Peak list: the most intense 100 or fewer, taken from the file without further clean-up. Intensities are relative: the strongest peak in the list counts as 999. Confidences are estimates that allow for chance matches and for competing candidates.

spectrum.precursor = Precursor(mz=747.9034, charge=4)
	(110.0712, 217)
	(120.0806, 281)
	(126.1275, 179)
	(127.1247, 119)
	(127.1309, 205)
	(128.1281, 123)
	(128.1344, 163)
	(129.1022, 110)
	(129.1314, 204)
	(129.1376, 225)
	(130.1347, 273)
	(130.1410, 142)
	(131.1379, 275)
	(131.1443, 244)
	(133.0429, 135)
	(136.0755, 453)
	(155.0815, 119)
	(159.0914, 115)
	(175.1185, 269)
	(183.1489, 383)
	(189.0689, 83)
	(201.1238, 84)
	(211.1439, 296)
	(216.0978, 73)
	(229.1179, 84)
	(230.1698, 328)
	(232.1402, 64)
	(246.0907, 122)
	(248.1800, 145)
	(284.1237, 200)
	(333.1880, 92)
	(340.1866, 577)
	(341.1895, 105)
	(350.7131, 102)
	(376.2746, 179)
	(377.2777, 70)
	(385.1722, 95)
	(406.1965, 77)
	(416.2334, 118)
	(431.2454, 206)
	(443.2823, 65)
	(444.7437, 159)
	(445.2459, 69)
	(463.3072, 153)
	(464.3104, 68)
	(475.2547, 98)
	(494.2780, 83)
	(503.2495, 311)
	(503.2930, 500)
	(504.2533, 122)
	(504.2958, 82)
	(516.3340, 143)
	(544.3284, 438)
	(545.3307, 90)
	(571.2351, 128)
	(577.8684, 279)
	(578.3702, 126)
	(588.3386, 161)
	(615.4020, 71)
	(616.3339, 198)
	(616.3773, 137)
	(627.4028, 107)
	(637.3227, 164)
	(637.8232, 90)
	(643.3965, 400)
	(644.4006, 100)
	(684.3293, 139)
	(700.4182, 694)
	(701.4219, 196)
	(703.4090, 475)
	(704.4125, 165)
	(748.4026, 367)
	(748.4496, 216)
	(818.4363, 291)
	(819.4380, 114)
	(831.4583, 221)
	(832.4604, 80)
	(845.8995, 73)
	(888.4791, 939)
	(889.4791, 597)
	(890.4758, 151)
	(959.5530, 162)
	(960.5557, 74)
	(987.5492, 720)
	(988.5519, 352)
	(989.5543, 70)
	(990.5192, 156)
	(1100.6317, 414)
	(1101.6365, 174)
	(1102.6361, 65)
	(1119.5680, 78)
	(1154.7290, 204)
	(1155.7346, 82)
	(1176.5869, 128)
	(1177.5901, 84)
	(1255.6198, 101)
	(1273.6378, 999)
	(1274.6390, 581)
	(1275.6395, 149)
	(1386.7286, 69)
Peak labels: 175.12 y1, 232.14 y2, 333.19 y3, 503.29 y5, 616.38 y6, 703.41 y7, 818.44 y8, 990.52 y10, 1119.57 y11, 1176.59 y12, 1273.64 y13, 637.32 y13^2, 1386.73 y14, 431.25 b2, 544.33 b3, 643.40 b4, 700.42 b5, 831.46 b6, 888.48 b7, 987.55 b8, 1100.63 b9, 1255.62 y13-H2O, 516.33 a3, 615.40 a4, 959.55 a8, 155.08 int(PG), 183.15 int(IP-CO), 189.07 int(GM), 201.12 int(SL), 211.14 int(IP), 246.09 int(GMG), 284.12 int(PGE), 340.19 int(PLE), 385.17 int(PGET), 406.20 int(LEY), 503.25 int(PLEY), 571.24 int(PGETAD), 616.33 int(PLEYL), 136.08 imm Y, 230.17 whole tag, 126.13 tag reporter, 127.12 tag reporter, 127.13 tag reporter, 128.13 tag reporter, 128.13 tag reporter, 129.13 tag reporter, 129.14 tag reporter, 130.13 tag reporter, 130.14 tag reporter, 131.14 tag reporter, 131.14 tag reporter, 341.19 int(PLE) isotope, 504.25 int(PLEY) isotope, 504.30 y5 isotope, 545.33 b3 isotope, 637.82 y13^2 isotope, 644.40 b4 isotope, 701.42 b5 isotope, 704.41 y7 isotope, 819.44 y8 isotope, 832.46 b6 isotope, 889.48 b7 isotope, 890.48 b7 2nd isotope, 960.56 a8 isotope, 988.55 b8 isotope, 989.55 b8 2nd isotope, 1101.64 b9 isotope, 1102.64 b9 2nd isotope, 1177.59 y12 isotope, 1274.64 y13 isotope, 1275.64 y13 2nd isotope
Top hit: (+229.16)-SNLVGMGVIPLEYLPGETADSLGLTGR [99%]
Chemical formula: C129[13C]4H219N32[15N]O42S; Theoretical neutral mass: 2987.5841 Da; Organism: Mus musculus; Observed mass: 2987.584 Da

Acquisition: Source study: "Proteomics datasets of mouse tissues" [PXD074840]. The origin of the sample is Mus musculus. Sample conditions: strain: C57BL/6N; sex: male and female mixed in TMT set. Proteins were subjected to digestion with trypsin. Instrument = Orbitrap Exploris 240; fragmentation = HCD.